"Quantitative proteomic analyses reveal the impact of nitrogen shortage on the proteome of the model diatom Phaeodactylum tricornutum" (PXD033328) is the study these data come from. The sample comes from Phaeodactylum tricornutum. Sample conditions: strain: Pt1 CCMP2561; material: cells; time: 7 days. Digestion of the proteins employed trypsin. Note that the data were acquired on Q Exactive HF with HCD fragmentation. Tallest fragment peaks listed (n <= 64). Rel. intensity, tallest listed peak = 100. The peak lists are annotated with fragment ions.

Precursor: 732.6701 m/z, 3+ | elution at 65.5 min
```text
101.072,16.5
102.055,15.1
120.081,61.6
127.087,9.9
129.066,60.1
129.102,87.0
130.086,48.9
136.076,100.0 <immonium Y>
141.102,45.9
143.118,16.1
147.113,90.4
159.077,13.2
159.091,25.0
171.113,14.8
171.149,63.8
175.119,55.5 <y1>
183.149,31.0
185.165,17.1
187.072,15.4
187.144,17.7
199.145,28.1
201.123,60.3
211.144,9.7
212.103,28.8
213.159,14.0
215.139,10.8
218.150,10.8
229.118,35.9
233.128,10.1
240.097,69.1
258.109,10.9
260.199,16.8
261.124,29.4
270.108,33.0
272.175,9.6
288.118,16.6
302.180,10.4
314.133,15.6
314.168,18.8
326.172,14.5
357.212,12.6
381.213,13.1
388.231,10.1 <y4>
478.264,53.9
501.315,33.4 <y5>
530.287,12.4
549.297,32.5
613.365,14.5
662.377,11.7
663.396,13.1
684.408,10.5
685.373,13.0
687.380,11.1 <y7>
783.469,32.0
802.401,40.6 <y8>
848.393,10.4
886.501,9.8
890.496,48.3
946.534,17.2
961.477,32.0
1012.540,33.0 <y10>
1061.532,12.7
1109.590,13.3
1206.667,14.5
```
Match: TSDDTTPTDYSPIDADLGVGR
P(correct): 90%
Molecular formula: C91H142N24O39; Calculated monoisotopic mass: 2194.9866 Da; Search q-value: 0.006; Organism: Phaeodactylum tricornutum; Observed mass: 2194.988 Da